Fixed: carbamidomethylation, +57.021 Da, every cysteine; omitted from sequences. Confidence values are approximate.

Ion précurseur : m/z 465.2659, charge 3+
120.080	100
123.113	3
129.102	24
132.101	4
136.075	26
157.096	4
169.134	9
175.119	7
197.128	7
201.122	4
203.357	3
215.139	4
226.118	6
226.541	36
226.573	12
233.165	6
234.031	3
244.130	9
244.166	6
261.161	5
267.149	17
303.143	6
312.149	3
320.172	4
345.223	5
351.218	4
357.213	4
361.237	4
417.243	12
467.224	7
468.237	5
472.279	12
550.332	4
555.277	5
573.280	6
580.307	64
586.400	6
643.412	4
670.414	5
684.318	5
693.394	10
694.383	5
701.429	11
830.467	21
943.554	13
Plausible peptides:
1) FFGVIEDLKAVR | very high, 99%
Formula: C66H104N16O17
Backbone bonds with an ion: 7 of 11
Observed mass: 1392.776 Da
Order not fixed by the main ion series: G3-V4, L8-K9, A10-V11
Peak assignments: 120.080: F immonium, 175.119: y1, 267.149: a2, 345.223: y3, 351.218: y6^2, 357.213: internal DLK, 472.279: y8^2, 550.332: y10^2, 586.400: y5, 701.429: y6, 830.467: y7, 943.554: y8

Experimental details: The material is from Fervidobacterium changbaicum. The sample: strain: CBS-1; genome: CP026721. Digest: trypsin. Run on Orbitrap Exploris 480.